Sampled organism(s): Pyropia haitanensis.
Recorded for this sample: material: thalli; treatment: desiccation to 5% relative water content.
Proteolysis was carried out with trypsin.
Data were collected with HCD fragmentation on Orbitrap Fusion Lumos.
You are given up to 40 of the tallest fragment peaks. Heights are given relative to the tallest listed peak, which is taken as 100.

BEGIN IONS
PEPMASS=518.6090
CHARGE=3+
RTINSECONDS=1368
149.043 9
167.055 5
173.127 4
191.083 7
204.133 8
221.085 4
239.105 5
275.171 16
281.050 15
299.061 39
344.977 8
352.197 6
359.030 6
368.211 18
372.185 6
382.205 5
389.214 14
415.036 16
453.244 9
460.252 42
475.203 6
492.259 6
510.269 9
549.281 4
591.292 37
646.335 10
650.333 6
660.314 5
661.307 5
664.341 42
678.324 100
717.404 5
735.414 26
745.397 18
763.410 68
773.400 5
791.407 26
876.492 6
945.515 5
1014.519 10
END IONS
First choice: LTHTGPGVLSMANAGK
Estimated confidence: 0.99
Molecular formula: C66H112N20O21S
Monoisotopic mass: 1552.8032 Da
Intensity explained: 73%
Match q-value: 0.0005
Precursor neutral mass: 1552.805 Da
Stretches of unproven order: L1-H3, P6-G7, G15-K16
Fragment matches:
mz,ion
678.324,y7
763.410,b8
460.252,y5
664.341,b7
591.292,y6
735.414,a8
791.407,y8
745.397,b8-H2O
275.171,y3
389.214,y4
646.335,b7-H2O
510.269,b5
453.244,b4
204.133,y2
372.185,y4-NH3
352.197,b3
492.259,b5-H2O
876.492,b9
945.515,b10-H2O
382.205,b8++
660.314,y7-H2O
773.400,y8-H2O